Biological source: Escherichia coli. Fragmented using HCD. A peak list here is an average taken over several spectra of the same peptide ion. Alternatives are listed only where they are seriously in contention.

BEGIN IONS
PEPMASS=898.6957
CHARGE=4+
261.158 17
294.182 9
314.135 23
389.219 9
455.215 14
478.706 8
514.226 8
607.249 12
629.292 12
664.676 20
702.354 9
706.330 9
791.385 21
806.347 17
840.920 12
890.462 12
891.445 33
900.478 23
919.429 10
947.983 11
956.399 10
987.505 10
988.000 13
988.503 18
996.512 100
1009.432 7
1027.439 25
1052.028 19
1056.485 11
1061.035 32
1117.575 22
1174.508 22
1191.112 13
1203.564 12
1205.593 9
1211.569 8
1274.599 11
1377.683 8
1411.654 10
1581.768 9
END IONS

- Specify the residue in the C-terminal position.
  K, lysine.

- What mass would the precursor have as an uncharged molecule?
  The m/z less the proton mass (1.00728), all multiplied by 4, is 3590.754 Da.

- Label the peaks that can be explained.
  [(261.158, "y2"), (607.249, "y5"), (806.347, "y7"), (919.429, "y8"), (1056.485, "y9"), (1203.564, "y10"), (1274.599, "y11"), (1411.654, "y12"), (706.330, "y12^2+"), (1581.768, "y14"), (791.385, "y14^2+"), (840.920, "y15^2+"), (891.445, "y16^2+"), (947.983, "y17^2+"), (996.512, "y18^2+"), (664.676, "y18^3+"), (1061.035, "y19^2+"), (1117.575, "y20^2+"), (1191.112, "y21^2+"), (988.503, "y27^3+"), (629.292, "b6"), (1211.569, "b12"), (987.505, "y18-18^2+"), (988.000, "y18-17^2+"), (1052.028, "y19-18^2+"), (314.135, "int PTD"), (389.219, "int GAFI"), (455.215, "int PIED")]

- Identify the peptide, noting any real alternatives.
  ALPTDMPIEDGAFIEPITVGLHAFHLAQGC(+57.02)ENK
Probability: 0.99

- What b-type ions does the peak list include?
  b6 and b12.